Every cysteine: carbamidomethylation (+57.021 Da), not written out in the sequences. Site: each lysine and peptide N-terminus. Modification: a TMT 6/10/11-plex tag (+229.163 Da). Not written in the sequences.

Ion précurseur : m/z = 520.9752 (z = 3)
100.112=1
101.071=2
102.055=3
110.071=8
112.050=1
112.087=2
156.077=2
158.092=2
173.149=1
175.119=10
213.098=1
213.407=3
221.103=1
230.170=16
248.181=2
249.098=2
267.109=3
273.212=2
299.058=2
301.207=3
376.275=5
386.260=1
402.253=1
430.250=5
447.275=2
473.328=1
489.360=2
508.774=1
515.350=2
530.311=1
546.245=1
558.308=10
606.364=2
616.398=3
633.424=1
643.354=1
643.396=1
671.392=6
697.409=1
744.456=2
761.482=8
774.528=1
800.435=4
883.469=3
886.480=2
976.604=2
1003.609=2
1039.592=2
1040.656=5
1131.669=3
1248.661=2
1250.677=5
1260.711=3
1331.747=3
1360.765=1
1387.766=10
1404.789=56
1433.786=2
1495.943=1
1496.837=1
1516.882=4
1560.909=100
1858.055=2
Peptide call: AEQLEQTKR
Match confidence: high, 99%
Next best: none close
Modifications: only the fixed ones; Calculated mass: 1559.9037 Da; Precursor mass error: +0.0 ppm; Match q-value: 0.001; Protein: Myosin-9 (MYH9, P35579); Observed mass: 1559.904 Da; Specificity: one end was not made by the enzyme
Peak annotations:
m/z 1560.91: parent+
m/z 230.17: whole tag
m/z 558.31: b3+
m/z 175.12: y1+
m/z 761.48: y4+
m/z 671.39: b4+
m/z 430.25: b2+
m/z 800.44: b5+
m/z 301.21: b1+
m/z 1260.71: y8+
m/z 1131.67: y7+
m/z 102.06: Imm-E
m/z 616.40: y3-NH3+
m/z 101.07: Imm-Q
m/z 744.46: y4-NH3+
m/z 273.21: a1+
m/z 1003.61: y6+
m/z 112.09: Imm-R-NH3
m/z 158.09: y1-NH3+
m/z 515.35: y2-NH3+
m/z 633.42: y3+
m/z 402.25: a2+
m/z 643.40: a4+
m/z 530.31: a3+

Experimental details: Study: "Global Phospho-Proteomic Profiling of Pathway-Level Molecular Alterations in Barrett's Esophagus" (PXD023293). This sample is of Homo sapiens origin. Digestion enzyme: trypsin. The data come from Q Exactive HF-X. The peak lists were processed by MaxQuant, which moves fragments of known charge to their 1+ m/z.